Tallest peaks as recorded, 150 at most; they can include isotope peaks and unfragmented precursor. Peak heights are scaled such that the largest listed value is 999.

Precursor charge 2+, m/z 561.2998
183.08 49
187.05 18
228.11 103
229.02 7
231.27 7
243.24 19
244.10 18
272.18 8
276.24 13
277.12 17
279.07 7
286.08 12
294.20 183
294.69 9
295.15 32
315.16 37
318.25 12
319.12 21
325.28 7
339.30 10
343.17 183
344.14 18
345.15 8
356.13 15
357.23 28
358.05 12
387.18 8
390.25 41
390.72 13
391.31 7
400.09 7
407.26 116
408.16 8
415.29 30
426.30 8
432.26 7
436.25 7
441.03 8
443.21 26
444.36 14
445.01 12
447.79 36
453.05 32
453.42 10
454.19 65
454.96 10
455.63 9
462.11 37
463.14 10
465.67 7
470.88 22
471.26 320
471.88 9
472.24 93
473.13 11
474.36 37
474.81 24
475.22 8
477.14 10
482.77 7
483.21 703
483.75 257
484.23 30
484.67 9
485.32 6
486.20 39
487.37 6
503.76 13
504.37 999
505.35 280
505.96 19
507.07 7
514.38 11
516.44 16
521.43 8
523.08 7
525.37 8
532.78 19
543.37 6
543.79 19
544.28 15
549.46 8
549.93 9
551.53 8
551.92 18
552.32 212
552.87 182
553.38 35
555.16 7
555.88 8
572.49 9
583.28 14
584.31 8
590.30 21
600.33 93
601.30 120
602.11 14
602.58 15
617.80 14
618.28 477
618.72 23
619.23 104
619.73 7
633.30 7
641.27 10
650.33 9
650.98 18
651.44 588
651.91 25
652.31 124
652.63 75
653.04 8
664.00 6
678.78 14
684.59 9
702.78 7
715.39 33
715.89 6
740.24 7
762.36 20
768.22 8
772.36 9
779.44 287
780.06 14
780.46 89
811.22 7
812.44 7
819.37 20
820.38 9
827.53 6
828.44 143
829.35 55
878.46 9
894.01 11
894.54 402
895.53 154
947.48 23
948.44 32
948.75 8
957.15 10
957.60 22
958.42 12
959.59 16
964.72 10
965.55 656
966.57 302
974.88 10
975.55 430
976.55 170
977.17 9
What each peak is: 294.20 = y2+ +FK; 407.26 = y3+ +L; 504.37 = y4+ +P; 651.44 = y5+ +F; 779.44 = y6+ +Q; 894.54 = y7+ +D; 447.79 = y7++; 965.55 = y8+ +A; 483.21 = y8++; 228.11 = b3+ +GVA; 343.17 = b4+ +D; 471.26 = b5+ +Q; 618.28 = b6+ +F; 715.39 = b7+ +P; 828.44 = b8+ +L; 975.55 = b9+ +F; 948.44 = y8-NH3+; 454.19 = b5-NH3+; 600.33 = b6-H2O+; 601.30 = b6-NH3+; 957.60 = b9-H2O+; 315.16 = a4+; 443.21 = a5+; 590.30 = a6+; 552.32 = parent-H2O++; 408.16 = y3+ isotope; 505.35 = y4+ isotope; 602.11 = b6-NH3+ isotope; 829.35 = b8+ isotope; 895.53 = y7+ isotope; 958.42 = b9-H2O+ isotope; 966.57 = y8+ isotope; 976.55 = b9+ isotope
Putative peptide: GVADQFPLFK (99%)
Mass error: -5.9 ppm
Bond coverage: 8 of 9
Source protein: Glycerol-3-phosphate dehydrogenase [NAD(+)] (AB1Y20_003030, A0AB34J9N5)
Location: 337-346
Order not shown by the fragments: G1-V2

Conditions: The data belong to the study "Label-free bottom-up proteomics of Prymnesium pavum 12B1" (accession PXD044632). organism=Prymnesium parvum. Conditions of this sample: strain: 12B1; material: lyophilized cell pellet; extract: tryptic peptides (urea/SDS lysate). The peptides come from proteins digested with trypsin. The measurements used Orbitrap Fusion as the mass spectrometer and CID for fragmentation. Fragment tolerance: 0.5 m/z.